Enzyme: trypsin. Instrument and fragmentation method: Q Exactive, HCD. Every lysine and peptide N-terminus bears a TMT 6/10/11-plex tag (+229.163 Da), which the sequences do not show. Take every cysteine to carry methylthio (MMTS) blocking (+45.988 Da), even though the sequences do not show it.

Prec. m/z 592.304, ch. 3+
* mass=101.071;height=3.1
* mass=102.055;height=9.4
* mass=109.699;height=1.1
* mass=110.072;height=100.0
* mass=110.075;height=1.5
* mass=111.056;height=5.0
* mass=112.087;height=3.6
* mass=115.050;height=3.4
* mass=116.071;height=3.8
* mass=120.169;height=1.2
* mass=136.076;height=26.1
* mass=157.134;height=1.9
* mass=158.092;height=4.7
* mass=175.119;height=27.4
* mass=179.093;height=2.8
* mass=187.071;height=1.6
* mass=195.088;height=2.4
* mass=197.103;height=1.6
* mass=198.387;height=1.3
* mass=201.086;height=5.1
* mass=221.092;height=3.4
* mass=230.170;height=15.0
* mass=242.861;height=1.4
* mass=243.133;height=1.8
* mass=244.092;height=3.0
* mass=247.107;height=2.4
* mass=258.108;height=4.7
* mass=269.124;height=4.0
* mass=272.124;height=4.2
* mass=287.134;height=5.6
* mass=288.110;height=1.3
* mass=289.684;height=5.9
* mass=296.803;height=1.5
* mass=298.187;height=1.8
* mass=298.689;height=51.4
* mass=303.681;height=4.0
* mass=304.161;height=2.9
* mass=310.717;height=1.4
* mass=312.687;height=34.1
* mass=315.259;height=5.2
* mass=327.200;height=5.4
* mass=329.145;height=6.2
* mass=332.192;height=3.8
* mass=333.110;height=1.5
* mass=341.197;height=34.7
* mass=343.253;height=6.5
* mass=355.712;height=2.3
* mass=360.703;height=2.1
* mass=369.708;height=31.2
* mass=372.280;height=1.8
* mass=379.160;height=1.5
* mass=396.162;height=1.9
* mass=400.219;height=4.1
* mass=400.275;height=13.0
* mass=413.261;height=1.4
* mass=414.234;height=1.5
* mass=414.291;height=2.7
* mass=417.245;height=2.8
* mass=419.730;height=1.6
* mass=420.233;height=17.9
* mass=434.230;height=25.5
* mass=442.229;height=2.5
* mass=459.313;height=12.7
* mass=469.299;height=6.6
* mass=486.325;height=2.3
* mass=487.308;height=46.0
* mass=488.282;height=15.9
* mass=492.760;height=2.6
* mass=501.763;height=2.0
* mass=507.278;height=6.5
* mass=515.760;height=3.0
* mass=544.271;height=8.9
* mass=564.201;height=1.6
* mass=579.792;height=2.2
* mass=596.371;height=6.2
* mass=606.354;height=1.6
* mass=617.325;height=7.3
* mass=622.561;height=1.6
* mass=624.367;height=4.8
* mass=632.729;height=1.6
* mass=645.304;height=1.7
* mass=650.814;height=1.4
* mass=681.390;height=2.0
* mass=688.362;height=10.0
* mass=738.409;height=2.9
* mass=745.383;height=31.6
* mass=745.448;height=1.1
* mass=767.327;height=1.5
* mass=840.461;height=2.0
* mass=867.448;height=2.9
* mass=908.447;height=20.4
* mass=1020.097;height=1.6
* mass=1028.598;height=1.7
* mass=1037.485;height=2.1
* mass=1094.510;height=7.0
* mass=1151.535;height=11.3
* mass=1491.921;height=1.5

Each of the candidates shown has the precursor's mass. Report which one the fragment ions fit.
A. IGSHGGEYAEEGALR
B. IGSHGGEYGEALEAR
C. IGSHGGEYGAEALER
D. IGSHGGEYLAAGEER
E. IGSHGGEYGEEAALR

Selected: C, IGSHGGEYGAEALER. b and y ions matched to peaks: 18 for A, 21 for B, 25 for C, 19 for D and 20 for E.

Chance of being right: 99%
Identified fragments:
immonium E	102.055
immonium H	110.072
immonium R-NH3	112.087
internal GG	115.050
immonium Y	136.076
y1-NH3	158.092
y1	175.119
internal GE	187.071
internal HG	195.088
internal AE	201.086
internal YG	221.092
intact tag	230.170
internal LE	243.133
internal GGE	244.092
internal GAE	258.108
internal AEA	272.124
y2-NH3	287.134
b4-H2O^2	303.681
y2	304.161
b4^2	312.687
a1	315.259
internal GAEA	329.145
b5-H2O^2	332.192
b5^2	341.197
b1	343.253
b6-H2O^2	360.703
b6^2	369.708
a2	372.280
y3-NH3	400.219
b2	400.275
y3	417.245
b7^2	434.230
a3	459.313
b3-H2O	469.299
b3	487.308
y4	488.282
b8^2	515.760
b9^2	544.271
b10^2	579.792
a4	596.371
b4-H2O	606.354
y5	617.325
b4	624.367
b5	681.390
y6	688.362
b6	738.409
y7	745.383
b7	867.448
y8	908.447
y9	1037.485
y10	1094.510
y11	1151.535